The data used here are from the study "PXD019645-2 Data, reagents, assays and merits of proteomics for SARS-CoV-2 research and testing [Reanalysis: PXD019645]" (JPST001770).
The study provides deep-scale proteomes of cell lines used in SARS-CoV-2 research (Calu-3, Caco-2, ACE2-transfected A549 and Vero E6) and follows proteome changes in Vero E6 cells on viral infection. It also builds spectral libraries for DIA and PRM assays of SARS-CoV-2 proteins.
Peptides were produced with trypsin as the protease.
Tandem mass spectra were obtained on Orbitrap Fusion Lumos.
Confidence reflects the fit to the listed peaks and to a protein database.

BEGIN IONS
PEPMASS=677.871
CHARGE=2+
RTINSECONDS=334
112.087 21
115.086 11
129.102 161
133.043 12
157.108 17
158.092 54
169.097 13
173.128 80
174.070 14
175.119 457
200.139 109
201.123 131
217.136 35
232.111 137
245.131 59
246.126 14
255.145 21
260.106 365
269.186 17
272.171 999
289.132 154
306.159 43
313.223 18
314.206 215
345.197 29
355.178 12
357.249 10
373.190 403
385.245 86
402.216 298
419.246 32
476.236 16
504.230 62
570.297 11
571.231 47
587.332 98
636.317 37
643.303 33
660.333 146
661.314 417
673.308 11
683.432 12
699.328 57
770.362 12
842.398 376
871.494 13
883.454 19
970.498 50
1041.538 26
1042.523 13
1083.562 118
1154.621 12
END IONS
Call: SILAKPSSSPDPR (confident, 99%)
Mods: none | Chemical formula: C58H99N17O20 | Explained intensity: 51% | Bonds covered: 7 of 12 | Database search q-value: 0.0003 | Order taken from the database: S1-I2, P6-S9, P10-D11
Labelled peaks: 175.119 -> y1; 272.171 -> y2; 842.398 -> y8; 970.498 -> y9; 1041.538 -> y10; 1154.621 -> y11; 201.123 -> b2; 314.206 -> b3; 385.245 -> b4; 871.494 -> b9; 1083.562 -> b11; 157.108 -> y1-H2O; 158.092 -> y1-NH3; 255.145 -> y2-NH3; 173.128 -> a2; 357.249 -> a4; 200.139 -> int(AK); 313.223 -> int(LAK); 571.231 -> int(PSSSPD); 112.087 -> R-NH3 immonium